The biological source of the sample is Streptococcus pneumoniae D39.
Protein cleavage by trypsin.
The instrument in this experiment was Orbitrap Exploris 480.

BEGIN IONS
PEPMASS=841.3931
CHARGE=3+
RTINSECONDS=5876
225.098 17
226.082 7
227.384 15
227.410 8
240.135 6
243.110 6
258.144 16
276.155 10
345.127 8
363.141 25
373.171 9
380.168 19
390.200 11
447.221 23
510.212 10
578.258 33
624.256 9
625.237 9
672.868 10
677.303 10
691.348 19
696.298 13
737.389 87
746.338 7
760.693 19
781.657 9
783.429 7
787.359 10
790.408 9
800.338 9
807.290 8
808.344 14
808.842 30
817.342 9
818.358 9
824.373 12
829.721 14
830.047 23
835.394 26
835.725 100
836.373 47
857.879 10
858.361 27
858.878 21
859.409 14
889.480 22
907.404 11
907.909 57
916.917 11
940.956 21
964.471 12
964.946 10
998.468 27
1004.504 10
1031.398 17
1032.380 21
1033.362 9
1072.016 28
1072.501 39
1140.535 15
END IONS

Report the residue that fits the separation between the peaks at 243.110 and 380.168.
The observed gap, 137.058, agrees with the residue mass of histidine (H), 137.059.

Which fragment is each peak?
276.16 (y2 +EK); 390.20 (y3 +N); 447.22 (y4 +G); 578.26 (y5 +M); 691.35 (y6 +I); 790.41 (y7 +V); 889.48 (y8 +V); 1004.50 (y9 +D); 672.87 (y12(2+) +RAI); 737.39 (y13(2+) +E); 859.41 (y15(2+) +ED); 940.96 (y16(2+) +Y); 998.47 (y17(2+) +D); 1072.02 (y18(2+) +F); 1140.54 (y19(2+) +H); 760.69 (y19(3+)); 243.11 (b2 +QN); 380.17 (b3 +H); 817.34 (b13(2+)); 258.14 (y2-H2O); 373.17 (y3-NH3); 225.10 (b2-H2O); 226.08 (b2-NH3); 363.14 (b3-NH3); 510.21 (b4-NH3); 624.26 (b5-H2O); 625.24 (b5-NH3); 1031.40 (b8-H2O); 1032.38 (b8-NH3); 808.34 (b13-H2O(2+)); 808.84 (b13-NH3(2+)); 857.88 (b14-H2O(2+)); 858.36 (b14-NH3(2+)); 907.40 (b15-H2O(2+)); 907.91 (b15-NH3(2+)); 835.39 (precursor-H2O(3+)); 835.73 (precursor-NH3(3+))

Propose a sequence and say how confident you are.
1) QNHFDYEDERAIDVVIMGNEK (0.99)